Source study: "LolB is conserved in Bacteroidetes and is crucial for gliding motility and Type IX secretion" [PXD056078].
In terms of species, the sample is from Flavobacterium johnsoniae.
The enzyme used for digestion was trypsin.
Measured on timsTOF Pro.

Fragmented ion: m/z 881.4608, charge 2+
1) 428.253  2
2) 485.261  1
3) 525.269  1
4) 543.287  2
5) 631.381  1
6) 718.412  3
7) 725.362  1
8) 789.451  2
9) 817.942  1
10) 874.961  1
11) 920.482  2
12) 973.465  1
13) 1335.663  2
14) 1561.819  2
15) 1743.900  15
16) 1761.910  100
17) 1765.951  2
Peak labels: 631.38 is y6 | 718.41 is y7 +S | 789.45 is y8 +A | 920.48 is y9 +M | 1561.82 is y15 | 428.25 is b4 | 543.29 is b5 +D | 973.47 is b9 | 525.27 is b5-H2O | 1761.91 is precursor
Assignment: EAKVDGELMASLGNSIK, 0.90
PTMs: none | Chemical formula: C74H128N20O27S | Precursor error: +5.2 ppm | Share of listed intensity explained: 84% | Bond coverage: 7 of 16 | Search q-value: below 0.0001 | From protein: GldL (gldL, Q5EGM4) | Protein positions: 106-122 | Observed mass: 1760.907 Da | Order taken from the database: E1-A2, K3-V4, G6-L8, L12-K17